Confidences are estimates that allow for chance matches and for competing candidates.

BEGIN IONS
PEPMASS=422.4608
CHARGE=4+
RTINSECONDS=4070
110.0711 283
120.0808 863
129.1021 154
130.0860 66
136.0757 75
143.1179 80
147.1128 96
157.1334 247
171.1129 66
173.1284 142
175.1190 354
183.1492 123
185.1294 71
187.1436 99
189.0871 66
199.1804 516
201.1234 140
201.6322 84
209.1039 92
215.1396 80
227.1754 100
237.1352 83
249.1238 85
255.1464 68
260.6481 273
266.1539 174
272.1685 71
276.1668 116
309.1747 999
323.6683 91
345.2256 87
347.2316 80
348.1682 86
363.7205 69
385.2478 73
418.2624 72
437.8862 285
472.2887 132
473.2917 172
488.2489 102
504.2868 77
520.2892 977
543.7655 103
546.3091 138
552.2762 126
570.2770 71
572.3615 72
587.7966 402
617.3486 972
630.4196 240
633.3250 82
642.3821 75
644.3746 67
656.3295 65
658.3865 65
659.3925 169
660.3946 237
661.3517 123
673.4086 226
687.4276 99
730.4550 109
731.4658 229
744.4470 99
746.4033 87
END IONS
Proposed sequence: FEVHAQTVEDEARR (very high, 99%)
Elemental formula: C71H111N23O25; Monoisotopic mass: 1685.8121 Da; Precursor mass error: +1.2 ppm; Bond coverage: 8 of 13; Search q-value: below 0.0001; Observed mass: 1685.814 Da
Interpreted peaks:
110.07 imm(H)
120.08 imm(F)
175.12 y1
201.63 y3^2
249.12 a2
266.15 y4^2
323.67 y5^2
437.89 y11^3
488.25 y8^2
543.77 y9-NH3^2
552.28 y9^2
587.80 y10^2
656.33 y11^2
Likely also present: LTGLITVK, 2+, precursor 422.78. Ions: y1 147.11, b2 215.14, y3 347.23, b4 385.25, y6 630.42, y7 731.47

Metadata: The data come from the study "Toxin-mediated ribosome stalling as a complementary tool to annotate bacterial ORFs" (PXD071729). The biological material was derived from Mycobacterium tuberculosis H37Rv. The protease used was trypsin. The spectra were recorded on Orbitrap Eclipse.